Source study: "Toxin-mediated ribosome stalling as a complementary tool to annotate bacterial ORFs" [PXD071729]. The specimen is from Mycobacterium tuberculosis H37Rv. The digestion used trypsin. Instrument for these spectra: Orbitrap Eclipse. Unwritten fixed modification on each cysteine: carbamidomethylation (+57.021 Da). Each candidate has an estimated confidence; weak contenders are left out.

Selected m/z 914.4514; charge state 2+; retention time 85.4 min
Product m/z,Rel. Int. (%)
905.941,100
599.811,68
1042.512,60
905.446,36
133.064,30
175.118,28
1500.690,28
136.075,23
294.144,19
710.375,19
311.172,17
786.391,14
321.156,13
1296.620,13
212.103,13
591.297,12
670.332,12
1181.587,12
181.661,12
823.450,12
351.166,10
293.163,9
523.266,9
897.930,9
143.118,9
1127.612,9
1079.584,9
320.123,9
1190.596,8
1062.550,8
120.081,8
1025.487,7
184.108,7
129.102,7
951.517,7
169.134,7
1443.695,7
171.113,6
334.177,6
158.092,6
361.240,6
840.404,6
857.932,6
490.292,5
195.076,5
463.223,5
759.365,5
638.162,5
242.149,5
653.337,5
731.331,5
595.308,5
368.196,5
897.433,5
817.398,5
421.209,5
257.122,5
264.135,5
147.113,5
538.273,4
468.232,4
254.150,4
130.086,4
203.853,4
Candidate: NPVGFDRPQFFGQYR
ID confidence: 0.99
Also possible: none close
PTMs: none
Molecular formula: C85H118N24O22
Calculated monoisotopic mass: 1826.8853 Da
Precursor error: +1.6 ppm
Matched intensity: 69%
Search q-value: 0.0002
Protein: Possible beta-1,3-glucanase (Rv0315, O07242)
Location: 86-100
Taxon: Mycobacterium tuberculosis
Order taken from the database: N1-P2, F5-D6, P8-Q9, G12-Y14
Assigned peaks: immonium F 120.081, immonium Y 136.075, y1-NH3 158.092, y1 175.118, a2 184.108, b2-NH3 195.076, b2 212.103, internal-PVG 254.150, b3-H2O 293.163, b3-NH3 294.144, b3 311.172, internal-GFD 320.123, y2-NH3 321.156, b4-NH3 351.166, b4 368.196, y4 523.266, y9-NH3^2 591.297, y9^2 599.811, y5 670.332, y12^2 759.365, b7 786.391, y6 817.398, p-H2O^2 905.446, p-NH3^2 905.941, y8-NH3 1025.487, y8 1042.512, y9-NH3 1181.587, y10-NH3 1296.620, y11-NH3 1443.695, y12-NH3 1500.690